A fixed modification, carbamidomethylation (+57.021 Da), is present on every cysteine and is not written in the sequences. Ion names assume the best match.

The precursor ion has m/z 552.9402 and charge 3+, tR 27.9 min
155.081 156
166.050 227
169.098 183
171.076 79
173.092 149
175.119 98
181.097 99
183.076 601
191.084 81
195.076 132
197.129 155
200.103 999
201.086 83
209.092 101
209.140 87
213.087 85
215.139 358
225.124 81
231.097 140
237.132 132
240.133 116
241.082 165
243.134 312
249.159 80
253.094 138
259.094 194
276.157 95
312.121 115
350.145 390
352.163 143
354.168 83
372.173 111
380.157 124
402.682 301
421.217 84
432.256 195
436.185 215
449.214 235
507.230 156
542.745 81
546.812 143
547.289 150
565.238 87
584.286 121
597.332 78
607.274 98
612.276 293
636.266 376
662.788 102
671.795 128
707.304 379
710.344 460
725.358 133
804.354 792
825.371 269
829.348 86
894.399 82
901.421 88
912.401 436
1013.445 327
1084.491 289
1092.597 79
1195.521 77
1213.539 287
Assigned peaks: 276.157 [y2+] | 436.185 [y3+] | 565.238 [y4+] | 636.266 [y5+] | 707.304 [y6+] | 804.354 [y7+] | 402.682 [y7++] | 213.087 [b2+] | 350.145 [b3+] | 449.214 [b4+] | 612.276 [b5+] | 725.358 [b6+] | 1092.597 [b10+] | 195.076 [b2-H2O+] | 421.217 [a4+] | 584.286 [a5+] | 240.133 [PAA internal] | 352.163 [DHV internal]
Best match: PDHVYLKPAAECEK
Confidence in the match: 0.99
Molecular formula: C73H113N19O23S; Theoretical neutral mass: 1655.7977 Da; Precursor error: +0.6 ppm; Explained intensity: 32%; Cleavages seen: 11 of 13; Residues the ladder does not order: P1-D2, E13-K14

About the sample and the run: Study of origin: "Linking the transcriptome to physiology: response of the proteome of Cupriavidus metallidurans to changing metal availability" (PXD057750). The sample under study is from Cupriavidus metallidurans CH34. Experimental condition: medium: Tris-buffered mineral salt medium with sodium gluconate. For digestion, trypsin was used. MS instrument: Orbitrap Exploris 480 | fragmentation: HCD.